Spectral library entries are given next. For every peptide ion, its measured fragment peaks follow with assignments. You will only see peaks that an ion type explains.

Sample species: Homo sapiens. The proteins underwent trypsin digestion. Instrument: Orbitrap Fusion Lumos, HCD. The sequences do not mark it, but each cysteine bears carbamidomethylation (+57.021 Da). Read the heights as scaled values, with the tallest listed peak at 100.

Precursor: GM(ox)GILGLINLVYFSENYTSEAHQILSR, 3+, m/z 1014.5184
120.081 100 Imm-F
136.075 91 Imm-Y
175.119 47 y1
198.085 19 b3-CH4SO
205.063 54 b2
262.085 83 b3
262.150 23 y2
327.203 29 int. NLV
341.218 53 int. LIN
347.175 89 a4
375.168 43 b4
375.234 38 y3
424.254 28 b5-CH4SO
454.301 24 int. LINL
616.378 32 y5
753.425 28 y6
824.470 36 y7
972.959 43 y16 2+
973.465 87 y16 2+ iso1
1022.487 34 y17 2+
1040.538 30 y9
1141.574 57 y10
1192.591 41 y20 2+
1304.648 34 y11
1418.682 41 y12
1634.777 62 y14
Conf.: near certain

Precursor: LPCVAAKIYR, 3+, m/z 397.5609
136.076 100 Imm-Y
158.092 11 y1-NH3
175.119 69 y1
183.148 9 a2
211.144 4 b2
242.150 4 int. VAA
338.183 9 y2
357.158 5 int. PCV
359.866 5 y9 3+
370.246 7 int. VAAK
410.757 4 y7 2+
451.266 9 y3
490.773 11 y8 2+
539.296 17 y9 2+
579.364 5 y4
650.394 5 y5
721.433 17 y6
820.509 10 y7
980.540 7 y8
Conf.: near certain